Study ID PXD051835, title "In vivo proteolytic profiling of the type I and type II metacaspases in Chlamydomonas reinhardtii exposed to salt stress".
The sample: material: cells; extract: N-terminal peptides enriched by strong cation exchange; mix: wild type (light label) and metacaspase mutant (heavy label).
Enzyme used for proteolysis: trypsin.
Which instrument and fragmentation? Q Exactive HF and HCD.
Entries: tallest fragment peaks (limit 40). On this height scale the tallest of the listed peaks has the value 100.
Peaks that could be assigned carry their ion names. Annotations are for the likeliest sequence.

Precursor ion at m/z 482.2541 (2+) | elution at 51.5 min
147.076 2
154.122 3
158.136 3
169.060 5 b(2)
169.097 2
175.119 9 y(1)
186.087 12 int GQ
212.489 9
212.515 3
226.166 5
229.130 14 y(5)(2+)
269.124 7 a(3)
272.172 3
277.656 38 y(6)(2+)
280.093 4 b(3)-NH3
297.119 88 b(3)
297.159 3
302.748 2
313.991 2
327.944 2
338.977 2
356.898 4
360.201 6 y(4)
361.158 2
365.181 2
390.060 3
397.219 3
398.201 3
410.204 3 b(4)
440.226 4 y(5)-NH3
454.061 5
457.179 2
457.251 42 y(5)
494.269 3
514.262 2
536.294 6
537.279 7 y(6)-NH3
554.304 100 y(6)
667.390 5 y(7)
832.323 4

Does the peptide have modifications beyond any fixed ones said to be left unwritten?
Affirmative: cyclisation to pyroglutamate on the N-terminus.

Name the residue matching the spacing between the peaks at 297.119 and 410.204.
The observed gap, 113.085, agrees with the residue mass of leucine or isoleucine (L/I), 113.084.

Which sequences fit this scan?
{"[-17.0265]-QGQLPPGGAR": "very high"}

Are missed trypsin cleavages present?
No missed sites.

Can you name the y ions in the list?
y1, y4, y5, y6 and y7.

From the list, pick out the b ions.
b2, b3 and b4.

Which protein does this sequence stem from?
ENT domain-containing protein (CHLRE_07g328050v5, A0A2K3DJN9), residues 68 to 77.